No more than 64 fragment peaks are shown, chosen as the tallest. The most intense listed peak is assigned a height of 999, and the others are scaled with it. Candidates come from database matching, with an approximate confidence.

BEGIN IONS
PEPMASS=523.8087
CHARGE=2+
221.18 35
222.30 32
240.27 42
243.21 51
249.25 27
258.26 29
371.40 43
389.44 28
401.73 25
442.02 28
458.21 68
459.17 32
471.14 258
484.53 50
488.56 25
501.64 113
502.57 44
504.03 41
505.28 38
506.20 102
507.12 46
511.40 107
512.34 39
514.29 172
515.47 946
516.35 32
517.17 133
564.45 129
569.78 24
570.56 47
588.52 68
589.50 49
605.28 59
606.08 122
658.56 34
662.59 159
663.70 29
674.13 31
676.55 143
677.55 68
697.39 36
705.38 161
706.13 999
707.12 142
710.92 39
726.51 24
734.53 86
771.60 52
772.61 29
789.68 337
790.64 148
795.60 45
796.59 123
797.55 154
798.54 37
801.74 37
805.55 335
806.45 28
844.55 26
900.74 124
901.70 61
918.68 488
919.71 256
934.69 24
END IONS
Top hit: KEISTVLEK [very strong]
Formula: C46H83N11O16
Monoisotopic mass: 1045.6019 Da
Error: +0.9 ppm
Backbone bonds with an ion: 6 of 8
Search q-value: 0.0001
Measured neutral mass: 1045.603 Da
Peak identities: 240.27 [b(2)-H2O]; 389.44 [y(3)]; 488.56 [y(4)]; 676.55 [y(6)]; 677.55 [y(6) isotope]; 789.68 [y(7)]; 790.64 [y(7) isotope]; 900.74 [b(8)]; 918.68 [y(8)]; 919.71 [y(8) isotope]

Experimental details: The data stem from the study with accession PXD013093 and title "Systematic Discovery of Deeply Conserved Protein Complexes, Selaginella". The sample was taken from Selaginella moellendorffii. Experimental condition: run type: fraction series; material: green tissue; extract: native protein extract, size exclusion chromatography; fraction: SEC fraction 26. Proteins were cut into peptides with trypsin. The experiment used Orbitrap Fusion Lumos as its mass spectrometer. Expect fragment mass errors of up to 0.5 m/z.